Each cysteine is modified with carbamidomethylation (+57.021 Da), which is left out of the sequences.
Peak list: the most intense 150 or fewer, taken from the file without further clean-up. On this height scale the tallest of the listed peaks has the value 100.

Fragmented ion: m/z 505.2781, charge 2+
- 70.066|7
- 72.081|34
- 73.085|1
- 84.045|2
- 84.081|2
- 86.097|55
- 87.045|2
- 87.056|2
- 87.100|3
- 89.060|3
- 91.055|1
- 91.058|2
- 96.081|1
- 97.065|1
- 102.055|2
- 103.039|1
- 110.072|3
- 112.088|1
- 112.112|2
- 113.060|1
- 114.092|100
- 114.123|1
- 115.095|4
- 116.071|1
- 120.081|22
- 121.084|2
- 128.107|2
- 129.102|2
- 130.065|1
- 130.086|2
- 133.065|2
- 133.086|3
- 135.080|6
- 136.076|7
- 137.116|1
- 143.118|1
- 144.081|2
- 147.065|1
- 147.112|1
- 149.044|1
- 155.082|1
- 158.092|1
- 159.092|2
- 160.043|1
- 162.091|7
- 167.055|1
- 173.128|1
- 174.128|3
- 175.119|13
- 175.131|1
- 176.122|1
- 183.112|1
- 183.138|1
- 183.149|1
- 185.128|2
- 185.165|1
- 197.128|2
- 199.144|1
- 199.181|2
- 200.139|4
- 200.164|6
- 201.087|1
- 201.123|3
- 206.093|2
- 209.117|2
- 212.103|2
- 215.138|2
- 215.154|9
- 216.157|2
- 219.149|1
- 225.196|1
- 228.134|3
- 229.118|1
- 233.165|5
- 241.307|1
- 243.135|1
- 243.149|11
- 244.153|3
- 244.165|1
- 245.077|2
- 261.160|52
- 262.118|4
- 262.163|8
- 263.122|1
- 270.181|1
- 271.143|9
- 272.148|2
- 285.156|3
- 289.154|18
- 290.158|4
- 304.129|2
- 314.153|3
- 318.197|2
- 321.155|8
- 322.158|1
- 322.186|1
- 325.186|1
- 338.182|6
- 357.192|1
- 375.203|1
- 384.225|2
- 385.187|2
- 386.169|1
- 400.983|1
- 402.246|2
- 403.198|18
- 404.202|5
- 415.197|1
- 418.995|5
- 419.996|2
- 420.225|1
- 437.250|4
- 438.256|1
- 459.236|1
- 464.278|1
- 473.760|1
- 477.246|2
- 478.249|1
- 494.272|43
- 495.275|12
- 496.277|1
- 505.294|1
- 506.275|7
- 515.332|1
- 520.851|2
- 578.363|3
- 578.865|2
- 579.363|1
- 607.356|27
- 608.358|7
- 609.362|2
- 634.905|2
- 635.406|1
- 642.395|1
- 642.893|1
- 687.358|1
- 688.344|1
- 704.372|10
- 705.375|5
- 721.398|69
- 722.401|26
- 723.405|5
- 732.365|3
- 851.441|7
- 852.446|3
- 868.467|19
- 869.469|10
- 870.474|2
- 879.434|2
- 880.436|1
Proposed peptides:
* (ac)-VFNLGVYR	0.99
Molecular formula: C48H72N12O12 | Precursor error: +2.4 ppm | Share of listed intensity explained: 78% | Bonds covered: 7 of 7
Interpreted peaks:
72.08: imm V
73.09: imm V M+1
86.10: imm L/I
87.06: imm N
87.10: imm L/I M+1
112.09: imm R-NH3
114.09: a1
115.10: a1 M+1
120.08: imm F
121.08: imm F M+1
136.08: imm Y
158.09: y1-NH3
175.12: y1
176.12: y1 M+1
200.14: internal NL-CO
228.13: internal NL
261.16: a2
262.12: internal FN
262.16: a2 M+1
263.12: internal FN M+1
270.18: internal LGV
271.14: b2-H2O
272.15: b2-H2O M+1
285.16: internal NLG
289.15: b2
290.16: b2 M+1
321.16: y2-NH3
322.16: y2-NH3 M+1
338.18: y2
375.20: a3
384.23: internal NLGV
385.19: b3-H2O
386.17: b3-NH3
403.20: b3
404.20: b3 M+1
420.23: y3-NH3
437.25: y3
438.26: y3 M+1
477.25: y4-NH3
478.25: y4-NH3 M+1
494.27: y4
495.28: y4 M+1
496.28: y4 M+2
607.36: y5
608.36: y5 M+1
609.36: y5 M+2
704.37: y6-NH3
705.38: y6-NH3 M+1
721.40: y6
722.40: y6 M+1
723.41: y6 M+2
851.44: y7-NH3
852.45: y7-NH3 M+1
868.47: y7
869.47: y7 M+1
870.47: y7 M+2

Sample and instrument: The sample was prepared from Homo sapiens. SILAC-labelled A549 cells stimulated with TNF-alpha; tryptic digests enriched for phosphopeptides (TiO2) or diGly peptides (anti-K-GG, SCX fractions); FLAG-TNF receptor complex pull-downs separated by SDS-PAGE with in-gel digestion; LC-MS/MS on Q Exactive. Sample details: strain: A549; material: cells; treatment: TNF-alpha; extract: FLAG-TNF receptor complex pull-down, in-gel digestion; method: SILAC labelling; fraction: 6. For digestion, trypsin was used. The peptide ions were fragmented by HCD.